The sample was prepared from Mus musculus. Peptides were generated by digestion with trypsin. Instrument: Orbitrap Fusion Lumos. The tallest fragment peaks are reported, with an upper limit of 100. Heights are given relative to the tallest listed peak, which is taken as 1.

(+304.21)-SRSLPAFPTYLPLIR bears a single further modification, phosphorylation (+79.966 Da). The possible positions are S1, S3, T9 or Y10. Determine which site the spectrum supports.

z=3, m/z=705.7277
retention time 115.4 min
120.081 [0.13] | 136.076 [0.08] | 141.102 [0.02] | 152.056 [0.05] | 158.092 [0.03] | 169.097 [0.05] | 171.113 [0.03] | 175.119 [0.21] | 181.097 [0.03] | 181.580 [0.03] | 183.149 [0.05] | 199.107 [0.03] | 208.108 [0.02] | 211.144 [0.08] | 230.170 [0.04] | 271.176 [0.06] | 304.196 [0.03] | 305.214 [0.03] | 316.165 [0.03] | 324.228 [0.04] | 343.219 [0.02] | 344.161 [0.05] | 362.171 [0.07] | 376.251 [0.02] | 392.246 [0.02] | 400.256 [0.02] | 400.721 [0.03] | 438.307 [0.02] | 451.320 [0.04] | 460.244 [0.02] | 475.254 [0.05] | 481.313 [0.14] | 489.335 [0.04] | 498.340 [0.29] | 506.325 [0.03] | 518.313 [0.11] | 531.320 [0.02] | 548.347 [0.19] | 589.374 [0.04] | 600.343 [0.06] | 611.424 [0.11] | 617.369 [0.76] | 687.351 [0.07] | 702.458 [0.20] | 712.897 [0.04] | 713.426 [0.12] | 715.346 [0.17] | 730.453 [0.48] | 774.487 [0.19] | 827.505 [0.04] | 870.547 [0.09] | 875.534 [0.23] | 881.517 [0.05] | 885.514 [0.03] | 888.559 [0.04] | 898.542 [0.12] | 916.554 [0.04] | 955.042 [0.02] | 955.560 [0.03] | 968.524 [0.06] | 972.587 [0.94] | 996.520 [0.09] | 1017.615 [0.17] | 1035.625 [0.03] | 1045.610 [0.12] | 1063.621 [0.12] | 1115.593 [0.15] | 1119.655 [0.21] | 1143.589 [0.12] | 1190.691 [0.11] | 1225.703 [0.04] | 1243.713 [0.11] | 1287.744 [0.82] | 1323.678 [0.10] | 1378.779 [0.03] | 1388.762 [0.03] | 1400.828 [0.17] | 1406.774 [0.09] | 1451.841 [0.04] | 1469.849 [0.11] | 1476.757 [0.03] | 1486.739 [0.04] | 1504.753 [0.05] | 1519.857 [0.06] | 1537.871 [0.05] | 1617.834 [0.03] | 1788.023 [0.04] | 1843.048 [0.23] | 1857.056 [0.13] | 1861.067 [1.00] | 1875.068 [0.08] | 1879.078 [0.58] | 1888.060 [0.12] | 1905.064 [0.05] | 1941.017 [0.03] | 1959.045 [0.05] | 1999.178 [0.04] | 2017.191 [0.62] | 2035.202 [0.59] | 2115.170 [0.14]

b1 at 392.246 and b2 at 548.347: consistent with S3, not with S1. The fragment evidence, y7 at 875.534, y8 at 972.587 and y11 at 1287.744, agrees with S3 but not with T9. Checked against y7 at 875.534, y8 at 972.587 and y11 at 1287.744: S3 fits, no fit for Y10. The modification resides on S3; written in full, (+304.21)-SRS(+79.97)LPAFPTYLPLIR.

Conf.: 99%
Peaks accounted for:
120.08	F immonium
136.08	Y immonium
141.10	internal PA-CO
158.09	y1-NH3
169.10	internal PA
171.11	internal PT-CO
175.12	y1
181.10	internal PT-H2O
183.15	internal LP-CO
199.11	internal PT
211.14	internal LP
271.18	y2-NH3
305.21	intact tag
316.17	internal PAF
324.23	internal LPL
344.16	internal PTY-H2O
362.17	internal PTY
392.25	b1
475.25	internal PTYL
481.31	y4-NH3
498.34	y4
531.32	b2-NH3
548.35	b2
611.42	y5
617.37	b3-H3PO4
687.35	a3
715.35	b3
730.45	b4-H3PO4
774.49	y6
827.51	b5-H3PO4
875.53	y7
898.54	b6-H3PO4
955.56	y8-NH3
968.52	a6
972.59	y8
996.52	b6
1045.61	b7-H3PO4
1115.59	a7
1119.66	y9
1143.59	b7
1190.69	y10
1243.71	b9-H3PO4
1287.74	y11
1323.68	b9-H2O
1400.83	y12
1406.77	b10-H3PO4
1469.85	y13-H3PO4
1476.76	a10
1486.74	b10-H2O
1504.75	b10
1519.86	b11-H3PO4
1617.83	b11
2115.17	parent